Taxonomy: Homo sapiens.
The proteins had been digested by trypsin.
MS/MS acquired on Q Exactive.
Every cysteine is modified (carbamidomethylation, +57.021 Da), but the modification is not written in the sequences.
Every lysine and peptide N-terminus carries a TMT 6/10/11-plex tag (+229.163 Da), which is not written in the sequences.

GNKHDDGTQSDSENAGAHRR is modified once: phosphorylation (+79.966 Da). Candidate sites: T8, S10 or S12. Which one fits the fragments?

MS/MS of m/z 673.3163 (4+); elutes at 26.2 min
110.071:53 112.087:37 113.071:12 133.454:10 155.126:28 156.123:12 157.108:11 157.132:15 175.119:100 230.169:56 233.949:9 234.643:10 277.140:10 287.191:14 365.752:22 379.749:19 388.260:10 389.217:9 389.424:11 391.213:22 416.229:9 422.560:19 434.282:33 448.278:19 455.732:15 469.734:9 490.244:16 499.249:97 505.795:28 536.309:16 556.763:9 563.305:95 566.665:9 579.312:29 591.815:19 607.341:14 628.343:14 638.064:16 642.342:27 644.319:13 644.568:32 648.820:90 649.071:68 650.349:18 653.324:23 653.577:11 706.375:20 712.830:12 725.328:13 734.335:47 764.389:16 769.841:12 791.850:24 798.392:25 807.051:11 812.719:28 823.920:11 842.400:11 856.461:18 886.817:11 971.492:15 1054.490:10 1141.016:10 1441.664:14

The modification lies on S10, hence GNKHDDGTQS(ph)DSENAGAHRR. The evidence from b8²⁺ at 642.342 and b9²⁺ at 706.375 fits S10 and not T8. For y9²⁺ at 499.249 and y10²⁺ at 556.763, S10 gives a match and placement on S12 gives none.

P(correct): 0.85
Also possible: GNKHDDGT(ph)QSDSENAGAHRR (confidence 0.05)
Fragment annotation (best match):
110.07,Imm-H
112.09,Imm-R-NH3
157.11,y1-H2O
175.12,y1
230.17,whole tag
234.64,y3²⁺
287.19,b1
379.75,b3²⁺
391.21,y7²⁺
448.28,b4²⁺
455.73,y8²⁺
490.24,y9-H2O²⁺
499.25,y9²⁺
505.80,b5²⁺
556.76,y10²⁺
563.31,b6²⁺
579.31,y5-NH3
591.82,b7²⁺
642.34,b8²⁺
648.82,parent-H3PO4⁴⁺
649.07,parent-H3PO4⁴⁺ M+1
650.35,y6-NH3
706.38,b9²⁺
734.34,y14-H3PO4²⁺
764.39,y7-NH3
791.85,y15-H3PO4²⁺
798.39,b11-H3PO4²⁺